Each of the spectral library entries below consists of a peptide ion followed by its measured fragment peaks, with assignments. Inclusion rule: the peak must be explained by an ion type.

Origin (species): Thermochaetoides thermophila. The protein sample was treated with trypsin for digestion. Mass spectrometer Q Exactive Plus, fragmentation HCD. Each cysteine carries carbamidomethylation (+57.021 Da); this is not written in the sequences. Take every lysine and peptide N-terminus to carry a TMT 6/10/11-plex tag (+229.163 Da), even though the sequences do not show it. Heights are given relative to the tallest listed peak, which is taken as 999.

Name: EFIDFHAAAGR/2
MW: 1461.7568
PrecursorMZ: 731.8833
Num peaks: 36
110.0710 305 imm. H
112.0864 48 imm. R-NH3
120.0805 65 imm. F
158.0919 54 y1-NH3
175.1183 238 y1
230.1696 566 intact tag
232.1396 49 y2
285.1337 47 internal-FH
303.1766 72 y3
331.2167 189 a1
356.1704 47 internal-FHA
359.2119 365 b1
374.2137 91 y4
445.2507 106 y5
478.2841 70 a2
506.2791 261 b2
509.7621 295 b6^2
545.2806 280 b7^2
580.7994 219 b8^2
591.3679 49 a3
616.3157 88 b9^2
619.3636 133 b3
712.3506 52 y7-NH3
722.8753 76 prec-H2O^2
723.3758 207 prec-NH3^2
729.3777 999 y7
734.3910 967 b4
844.4047 217 y8
853.4642 58 a5
881.4589 405 b5
957.4897 156 y9
990.5217 44 a6
1018.5156 166 b6
1089.5554 74 b7
1104.5544 351 y10
1160.5886 60 b8
Probability: 99%